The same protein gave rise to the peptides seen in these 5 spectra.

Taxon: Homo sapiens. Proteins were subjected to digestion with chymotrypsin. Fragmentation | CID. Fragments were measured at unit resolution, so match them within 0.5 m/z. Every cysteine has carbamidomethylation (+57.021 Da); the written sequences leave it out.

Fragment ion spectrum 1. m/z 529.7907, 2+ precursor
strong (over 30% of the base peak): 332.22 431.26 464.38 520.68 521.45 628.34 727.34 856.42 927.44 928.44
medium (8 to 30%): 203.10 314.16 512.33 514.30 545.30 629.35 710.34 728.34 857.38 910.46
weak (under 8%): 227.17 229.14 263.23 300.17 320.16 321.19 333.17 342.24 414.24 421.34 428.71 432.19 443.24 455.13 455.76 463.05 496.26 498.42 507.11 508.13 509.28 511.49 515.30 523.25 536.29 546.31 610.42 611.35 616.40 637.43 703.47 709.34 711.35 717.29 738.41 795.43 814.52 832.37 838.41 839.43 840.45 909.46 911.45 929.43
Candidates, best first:
* ILDTANVEAL | very high
What each peak is: 203.10: y2+, 227.17: b2+, 314.16: a3+ or y3-H2O+, 332.22: y3+, 342.24: b3+, 431.26: y4+, 432.19: y4+ isotope, 443.24: b4+, 496.26: b5-H2O+, 514.30: b5+, 515.30: b5+ isotope, 520.68: p-H2O++, 545.30: y5+, 546.31: y5+ isotope, 610.42: b6-H2O+, 611.35: b6-NH3+, 616.40: y6+, 628.34: b6+, 629.35: b6+ isotope, 709.34: b7-H2O+, 710.34: b7-NH3+, 711.35: b7-NH3+ isotope, 717.29: y7+, 727.34: b7+, 728.34: b7+ isotope, 832.37: y8+, 838.41: b8-H2O+, 839.43: b8-NH3+, 840.45: b8-NH3+ isotope, 856.42: b8+, 857.38: b8+ isotope, 909.46: b9-H2O+, 910.46: b9-NH3+, 911.45: b9-NH3+ isotope, 927.44: b9+, 928.44: b9+ isotope

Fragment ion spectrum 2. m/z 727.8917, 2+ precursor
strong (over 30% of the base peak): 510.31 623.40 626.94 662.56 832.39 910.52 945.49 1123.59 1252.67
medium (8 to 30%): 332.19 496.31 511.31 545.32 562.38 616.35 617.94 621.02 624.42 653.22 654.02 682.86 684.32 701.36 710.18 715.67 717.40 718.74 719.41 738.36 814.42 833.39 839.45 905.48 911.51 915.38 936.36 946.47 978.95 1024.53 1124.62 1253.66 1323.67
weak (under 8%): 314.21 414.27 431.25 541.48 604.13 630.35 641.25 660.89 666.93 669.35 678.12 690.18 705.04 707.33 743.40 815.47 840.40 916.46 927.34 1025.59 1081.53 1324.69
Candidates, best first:
* LEPGILDTANVEAL | very high
What each peak is: 314.21: y3-H2O+, 332.19: y3+, 414.27: y4-NH3+, 431.25: y4+, 510.31: b5+, 511.31: b5+ isotope, 545.32: y5+, 616.35: y6+, 623.40: b6+, 624.42: b6+ isotope, 717.40: y7+, 718.74: p-H2O++, 738.36: b7+, 814.42: y8-H2O+, 832.39: y8+, 833.39: y8+ isotope, 839.45: b8+, 840.40: b8+ isotope, 910.52: b9+, 911.51: b9+ isotope, 927.34: y9-H2O+, 945.49: y9+, 946.47: y9+ isotope, 1024.53: b10+, 1025.59: b10+ isotope, 1123.59: b11+, 1124.62: b11+ isotope, 1252.67: b12+, 1253.66: b12+ isotope, 1323.67: b13+

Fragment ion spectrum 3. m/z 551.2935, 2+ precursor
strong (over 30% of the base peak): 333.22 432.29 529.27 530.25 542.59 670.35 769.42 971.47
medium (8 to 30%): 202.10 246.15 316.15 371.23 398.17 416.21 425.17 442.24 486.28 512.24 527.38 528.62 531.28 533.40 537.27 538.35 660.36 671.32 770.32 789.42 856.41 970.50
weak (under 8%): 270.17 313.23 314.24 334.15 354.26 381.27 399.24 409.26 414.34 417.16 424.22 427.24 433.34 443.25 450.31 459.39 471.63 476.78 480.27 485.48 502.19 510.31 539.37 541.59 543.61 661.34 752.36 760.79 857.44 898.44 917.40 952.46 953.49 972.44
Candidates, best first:
* ALQELDVSNL | very high
What each peak is: 246.15: y2+, 313.23: b3+, 316.15: y3-NH3+, 333.22: y3+, 424.22: b4-H2O+, 425.17: b4-NH3+, 432.29: y4+, 433.34: y4+ isotope, 442.24: b4+, 443.25: b4+ isotope, 527.38: a5+, 530.25: y5-NH3+, 531.28: y5-NH3+ isotope, 537.27: b5-H2O+, 542.59: p-H2O++, 660.36: y6+, 661.34: y6+ isotope, 670.35: b6+, 671.32: b6+ isotope, 752.36: b7-NH3+, 769.42: b7+, 770.32: b7+ isotope, 789.42: y7+, 856.41: b8+, 857.44: b8+ isotope, 917.40: y8+, 952.46: b9-H2O+, 970.50: b9+

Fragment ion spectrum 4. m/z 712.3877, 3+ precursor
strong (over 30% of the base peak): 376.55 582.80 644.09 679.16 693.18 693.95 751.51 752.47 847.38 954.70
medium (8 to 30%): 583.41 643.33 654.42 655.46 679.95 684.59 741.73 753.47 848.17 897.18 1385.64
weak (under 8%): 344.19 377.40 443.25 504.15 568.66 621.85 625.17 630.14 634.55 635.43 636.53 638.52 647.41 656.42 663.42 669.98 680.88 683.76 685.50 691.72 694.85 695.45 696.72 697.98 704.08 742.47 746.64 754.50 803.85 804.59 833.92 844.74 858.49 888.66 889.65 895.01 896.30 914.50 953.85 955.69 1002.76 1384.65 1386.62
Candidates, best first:
* DLDVSDNQLERVPPVIRGL | very high
What each peak is: 344.19: b3+, 376.55: y7++, 443.25: b4+, 625.17: y11++, 643.33: b11++, 654.42: y6+, 693.18: b12++, 741.73: b13++, 751.51: y7+, 847.38: y15++, 1002.76: b18++, 1384.65: b12+

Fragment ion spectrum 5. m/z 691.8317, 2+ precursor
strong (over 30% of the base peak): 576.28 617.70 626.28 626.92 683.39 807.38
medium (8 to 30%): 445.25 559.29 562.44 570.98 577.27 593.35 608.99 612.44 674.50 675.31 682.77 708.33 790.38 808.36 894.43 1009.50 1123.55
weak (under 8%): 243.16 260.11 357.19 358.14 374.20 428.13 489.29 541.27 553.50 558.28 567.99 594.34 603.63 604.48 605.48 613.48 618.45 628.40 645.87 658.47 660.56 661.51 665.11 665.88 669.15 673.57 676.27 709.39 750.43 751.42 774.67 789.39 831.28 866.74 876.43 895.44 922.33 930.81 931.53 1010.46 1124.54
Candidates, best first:
* NLHDLDVSDNQL | very high
What each peak is: 243.16: y2-NH3+, 260.11: y2+, 357.19: y3-NH3+, 374.20: y3+, 489.29: y4+, 558.28: y5-H2O+, 559.29: y5-NH3+, 562.44: b10++, 576.28: y5+, 577.27: y5+ isotope, 593.35: b5+, 594.34: b5+ isotope, 626.28: b11++, 675.31: y6+, 676.27: y6+ isotope, 682.77: p-H2O++, 708.33: b6+, 709.39: b6+ isotope, 789.39: b7-H2O+, 790.38: y7+, 807.38: b7+, 808.36: b7+ isotope, 876.43: b8-H2O+, 894.43: b8+, 895.44: b8+ isotope, 1009.50: b9+, 1010.46: b9+ isotope, 1123.55: b10+, 1124.54: b10+ isotope

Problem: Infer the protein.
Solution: Vasorin (VASN, Q6EMK4).

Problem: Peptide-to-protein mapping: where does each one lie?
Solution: LEPGILDTANVEAL (184-197), ILDTANVEAL (188-197), NLHDLDVSDNQL (217-228), DLDVSDNQLERVPPVIRGL (220-238), ALQELDVSNL (265-274).

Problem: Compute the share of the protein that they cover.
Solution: 46 of 673 residues; coverage 7%.